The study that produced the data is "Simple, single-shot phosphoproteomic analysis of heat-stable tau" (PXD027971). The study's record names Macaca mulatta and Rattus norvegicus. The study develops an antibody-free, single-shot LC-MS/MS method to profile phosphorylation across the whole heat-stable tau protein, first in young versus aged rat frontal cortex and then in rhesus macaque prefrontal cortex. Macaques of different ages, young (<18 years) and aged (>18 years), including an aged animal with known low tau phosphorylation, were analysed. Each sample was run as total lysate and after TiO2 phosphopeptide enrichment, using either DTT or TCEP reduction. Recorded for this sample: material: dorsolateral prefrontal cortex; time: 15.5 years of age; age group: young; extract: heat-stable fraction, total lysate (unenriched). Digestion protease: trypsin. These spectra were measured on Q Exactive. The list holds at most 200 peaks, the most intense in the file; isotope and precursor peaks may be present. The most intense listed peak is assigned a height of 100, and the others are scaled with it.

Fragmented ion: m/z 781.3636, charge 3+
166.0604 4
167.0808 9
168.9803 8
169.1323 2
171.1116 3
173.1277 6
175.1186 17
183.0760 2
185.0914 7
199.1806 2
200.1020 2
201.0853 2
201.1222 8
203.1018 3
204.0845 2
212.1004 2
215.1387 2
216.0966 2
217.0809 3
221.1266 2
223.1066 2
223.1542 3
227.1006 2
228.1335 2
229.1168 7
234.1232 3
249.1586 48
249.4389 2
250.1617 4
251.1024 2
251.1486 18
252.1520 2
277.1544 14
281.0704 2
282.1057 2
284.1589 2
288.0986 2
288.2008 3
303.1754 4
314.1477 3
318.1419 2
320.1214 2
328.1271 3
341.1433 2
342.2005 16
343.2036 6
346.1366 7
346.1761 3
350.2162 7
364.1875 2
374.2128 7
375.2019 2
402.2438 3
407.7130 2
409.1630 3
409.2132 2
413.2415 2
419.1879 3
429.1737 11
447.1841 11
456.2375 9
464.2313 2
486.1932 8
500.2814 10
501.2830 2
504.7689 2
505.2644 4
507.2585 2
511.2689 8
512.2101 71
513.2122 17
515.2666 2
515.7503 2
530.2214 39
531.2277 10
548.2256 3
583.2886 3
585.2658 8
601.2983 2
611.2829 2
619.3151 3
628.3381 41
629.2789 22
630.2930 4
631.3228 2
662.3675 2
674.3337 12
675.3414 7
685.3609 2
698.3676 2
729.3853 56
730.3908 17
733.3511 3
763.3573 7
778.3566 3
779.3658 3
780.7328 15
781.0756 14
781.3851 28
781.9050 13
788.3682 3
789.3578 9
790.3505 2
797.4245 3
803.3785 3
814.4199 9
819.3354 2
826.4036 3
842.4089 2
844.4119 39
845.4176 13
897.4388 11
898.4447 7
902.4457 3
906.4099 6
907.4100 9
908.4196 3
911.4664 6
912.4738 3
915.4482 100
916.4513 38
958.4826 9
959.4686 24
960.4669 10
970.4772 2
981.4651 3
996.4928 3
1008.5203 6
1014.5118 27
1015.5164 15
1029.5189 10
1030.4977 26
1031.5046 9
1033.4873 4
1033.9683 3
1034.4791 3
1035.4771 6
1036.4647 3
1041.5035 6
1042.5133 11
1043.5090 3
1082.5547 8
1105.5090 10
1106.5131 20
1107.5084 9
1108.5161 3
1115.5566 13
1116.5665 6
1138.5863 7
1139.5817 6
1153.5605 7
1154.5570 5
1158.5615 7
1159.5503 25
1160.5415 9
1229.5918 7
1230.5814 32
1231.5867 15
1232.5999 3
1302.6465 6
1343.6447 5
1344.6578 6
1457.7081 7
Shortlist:
* LYSSMSDTNLAEAGLN[+0.9840]YHAQR (high)
Mods: deamidation on N16; Theoretical neutral mass: 2341.0645 Da; Error: +1.9 ppm; Matched intensity: 21%; Cleavages seen: 15 of 20; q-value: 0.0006
Peak labels: 175.1186 (y1), 249.1586 (a2), 250.1617 (a2+i), 277.1544 (b2), 303.1754 (y2), 346.1761 (b3-18), 364.1875 (b3), 374.2128 (y3), 511.2689 (y4), 515.7503 (y9^2), 674.3337 (y5), 675.3414 (y5+i), 789.3578 (y6), 902.4457 (y7), 959.4686 (y8), 960.4669 (y8+i), 1030.4977 (y9), 1031.5046 (y9+i), 1159.5503 (y10), 1230.5814 (y11), 1231.5867 (y11+i), 1232.5999 (y11+2i), 1343.6447 (y12), 1344.6578 (y12+i), 1457.7081 (y13)